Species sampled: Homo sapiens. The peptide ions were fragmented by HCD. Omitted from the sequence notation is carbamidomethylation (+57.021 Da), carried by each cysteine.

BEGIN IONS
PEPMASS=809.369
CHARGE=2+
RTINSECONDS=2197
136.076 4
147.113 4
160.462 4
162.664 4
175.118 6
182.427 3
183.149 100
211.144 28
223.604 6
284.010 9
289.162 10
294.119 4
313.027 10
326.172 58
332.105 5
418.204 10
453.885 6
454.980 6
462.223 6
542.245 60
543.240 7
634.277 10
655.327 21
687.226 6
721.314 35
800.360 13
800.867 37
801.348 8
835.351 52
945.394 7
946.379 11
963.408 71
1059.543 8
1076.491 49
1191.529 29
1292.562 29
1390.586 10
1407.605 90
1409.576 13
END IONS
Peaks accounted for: 175.118 [y1 +R] | 289.162 [y2 +N] | 418.204 [y3 +E] | 634.277 [y5 +SE] | 721.314 [y6 +S] | 835.351 [y7 +N] | 963.408 [y8 +Q] | 1076.491 [y9 +I] | 1191.529 [y10 +D] | 1292.562 [y11 +T] | 1407.605 [y12 +D] | 211.144 [b2 +PI] | 326.172 [b3 +D] | 542.245 [b5 +TD] | 655.327 [b6 +I] | 945.394 [y8-H2O] | 946.379 [y8-NH3] | 1390.586 [y12-NH3] | 183.149 [a2] | 800.360 [p-H2O^2+] | 800.867 [p-NH3^2+] | 332.105 [int. DTD]
Candidate: PIDTDIQNSSEENR (0.99)
Organism: Homo sapiens